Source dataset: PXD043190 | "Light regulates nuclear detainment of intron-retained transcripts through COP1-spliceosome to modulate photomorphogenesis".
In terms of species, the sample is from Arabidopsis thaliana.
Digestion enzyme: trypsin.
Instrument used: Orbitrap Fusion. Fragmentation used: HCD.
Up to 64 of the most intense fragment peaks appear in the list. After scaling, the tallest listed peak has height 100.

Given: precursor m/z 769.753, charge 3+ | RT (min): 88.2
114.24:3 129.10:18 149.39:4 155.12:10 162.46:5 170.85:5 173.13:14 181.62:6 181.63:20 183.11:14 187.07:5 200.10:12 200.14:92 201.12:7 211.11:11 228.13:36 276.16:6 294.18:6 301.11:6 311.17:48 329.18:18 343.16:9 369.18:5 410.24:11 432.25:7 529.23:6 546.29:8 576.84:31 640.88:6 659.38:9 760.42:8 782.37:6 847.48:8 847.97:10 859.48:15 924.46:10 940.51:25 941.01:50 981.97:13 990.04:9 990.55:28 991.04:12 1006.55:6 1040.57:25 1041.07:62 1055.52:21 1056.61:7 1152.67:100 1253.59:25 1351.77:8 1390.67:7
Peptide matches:
#1 NLTVGELNDAKPPVVTLNGVEK [0.99]
Modified residues: none
Elemental formula: C101H171N27O34
Intensity explained: 69%
Bond coverage: 12 of 21
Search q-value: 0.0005
Measured neutral mass: 2306.237 Da
Peaks accounted for: 129.10 y(1)-H2O; 173.13 internal TV-CO; 183.11 internal TV-H2O; 187.07 internal GE; 200.14 a(2); 201.12 internal TV; 211.11 b(2)-NH3; 228.13 b(2); 276.16 y(2); 294.18 internal PPV; 301.11 internal NDA; 311.17 b(3)-H2O; 329.18 b(3); 343.16 internal LND; 410.24 b(4)-H2O; 432.25 y(4); 546.29 y(5); 576.84 y(11)++; 640.88 y(12)++; 659.38 y(6); 760.42 y(7); 847.48 y(16)++; 847.97 y(16)++ M+1; 859.48 y(8); 940.51 y(18)++; 941.01 y(18)++ M+1; 990.04 y(19)++; 1040.57 y(20)++; 1152.67 y(11)